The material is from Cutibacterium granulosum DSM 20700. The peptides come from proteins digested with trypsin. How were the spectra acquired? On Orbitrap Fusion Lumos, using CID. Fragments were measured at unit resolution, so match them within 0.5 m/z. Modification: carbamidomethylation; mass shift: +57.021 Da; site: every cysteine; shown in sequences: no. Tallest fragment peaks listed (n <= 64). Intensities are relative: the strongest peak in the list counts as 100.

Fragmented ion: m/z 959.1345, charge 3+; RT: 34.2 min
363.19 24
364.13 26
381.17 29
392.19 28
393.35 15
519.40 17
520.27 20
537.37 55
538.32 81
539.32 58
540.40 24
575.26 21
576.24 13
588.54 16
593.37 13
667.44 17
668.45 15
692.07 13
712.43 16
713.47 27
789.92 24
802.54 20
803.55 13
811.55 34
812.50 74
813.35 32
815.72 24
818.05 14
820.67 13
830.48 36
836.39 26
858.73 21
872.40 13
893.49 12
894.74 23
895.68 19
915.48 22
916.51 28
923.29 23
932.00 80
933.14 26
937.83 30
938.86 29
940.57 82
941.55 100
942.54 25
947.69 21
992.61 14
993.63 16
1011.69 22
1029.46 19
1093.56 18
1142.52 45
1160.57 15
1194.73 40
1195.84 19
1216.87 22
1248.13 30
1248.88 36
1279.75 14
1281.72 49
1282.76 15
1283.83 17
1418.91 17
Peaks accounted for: y5 588.54 | y7 836.39 | y9 992.61 | y10 1093.56 | y11 1194.73 | y12 1281.72 | y13 1418.91 | y14 2+ 789.92 | y15 2+ 858.73 | y22 2+ 1248.13 | b3 381.17 | b5 593.37 | b10 1160.57 | b22 3+ 830.48 | b3-H2O 363.19 | b3-NH3 364.13 | b5-H2O 575.26 | b9-H2O 1029.46 | b18-H2O 2+ 1011.69 | b8-NH3 or y24 3+ 916.51 | y20 2+ or b10-H2O 1142.52 | y11 iso1 1195.84 | y12 iso1 1282.76
Putative IDs:
* ENHPDVQINLHCHSTTGVTM(ox)VTLQK, 99%
Chemical formula: C120H195N37O41S2; Precursor error: +2.2 ppm; Explained intensity: 31%; Protein match: Oxaloacetate decarboxylase (H641_04583, U1FCV3); Position in protein: 196-220; Protein's organism: Cutibacterium granulosum